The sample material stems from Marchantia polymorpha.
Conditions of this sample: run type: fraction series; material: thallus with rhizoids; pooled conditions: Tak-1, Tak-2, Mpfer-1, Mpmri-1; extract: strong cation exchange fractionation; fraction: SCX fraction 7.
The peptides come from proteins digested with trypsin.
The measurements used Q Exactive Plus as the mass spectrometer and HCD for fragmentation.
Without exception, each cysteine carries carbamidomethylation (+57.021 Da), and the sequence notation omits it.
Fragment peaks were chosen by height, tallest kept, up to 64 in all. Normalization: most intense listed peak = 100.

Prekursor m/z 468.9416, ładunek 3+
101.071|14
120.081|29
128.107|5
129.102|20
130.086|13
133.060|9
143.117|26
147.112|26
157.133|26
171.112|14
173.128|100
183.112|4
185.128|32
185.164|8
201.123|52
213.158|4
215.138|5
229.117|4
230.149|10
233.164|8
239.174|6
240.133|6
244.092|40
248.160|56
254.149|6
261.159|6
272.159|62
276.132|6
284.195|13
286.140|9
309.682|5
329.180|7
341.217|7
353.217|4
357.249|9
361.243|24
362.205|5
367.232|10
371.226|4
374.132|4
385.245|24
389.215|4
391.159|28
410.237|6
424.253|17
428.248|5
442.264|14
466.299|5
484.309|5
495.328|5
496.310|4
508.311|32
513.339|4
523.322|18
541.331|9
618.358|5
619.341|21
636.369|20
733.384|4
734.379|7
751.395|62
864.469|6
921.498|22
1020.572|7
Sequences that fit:
1) TVALVGLDQFITK, probability 99%
Calculated mass: 1403.8024 Da | Cleavages seen: 11 of 12 | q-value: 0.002 | Protein: Tr-type G domain-containing protein (AXG93_1040s1360, A0A176VGF7) | Residues: 451-463 | Cleavage: one end was not made by the enzyme | Order not fixed by the main ion series: T1-V2
Matched peaks:
101.071|14 (imm. Q)
120.081|29 (imm. F)
128.107|5 (unknown)
129.102|20 (y(1)-H2O+)
130.086|13 (y(1)-NH3+)
133.060|9 (unknown)
143.117|26 (internal VA-CO)
147.112|26 (y(1)+)
157.133|26 (internal AL-CO)
171.112|14 (internal VA)
173.128|100 (a(2)+)
183.112|4 (b(2)-H2O+)
185.128|32 (internal AL)
185.164|8 (internal LV-CO)
201.123|52 (b(2)+)
213.158|4 (internal LV)
215.138|5 (internal IT)
229.117|4 (internal LD)
230.149|10 (y(2)-H2O+)
233.164|8 (internal FI-CO)
239.174|6 (unknown)
240.133|6 (unknown)
244.092|40 (internal DQ)
248.160|56 (y(2)+)
254.149|6 (b(3)-H2O+)
261.159|6 (internal FI)
272.159|62 (b(3)+)
276.132|6 (internal QF)
284.195|13 (internal VAL)
286.140|9 (internal GLD)
309.682|5 (y(5)-H2O++)
329.180|7 (unknown)
341.217|7 (internal ALVG)
353.217|4 (unknown)
357.249|9 (a(4)+)
361.243|24 (y(3)+)
362.205|5 (internal FIT)
367.232|10 (b(4)-H2O+)
371.226|4 (unknown)
374.132|4 (unknown)
385.245|24 (b(4)+)
389.215|4 (internal QFI)
391.159|28 (internal DQF)
410.237|6 (unknown)
424.253|17 (unknown)
428.248|5 (unknown)
442.264|14 (unknown)
466.299|5 (b(5)-H2O+)
484.309|5 (b(5)+)
495.328|5 (unknown)
496.310|4 (unknown)
508.311|32 (y(4)+)
513.339|4 (a(6)+)
523.322|18 (b(6)-H2O+)
541.331|9 (b(6)+)
618.358|5 (y(5)-H2O+)
619.341|21 (y(5)-NH3+)
636.369|20 (y(5)+)
733.384|4 (y(6)-H2O+)
734.379|7 (unknown)
751.395|62 (y(6)+)
864.469|6 (unknown)
921.498|22 (y(8)+)
1020.572|7 (y(9)+)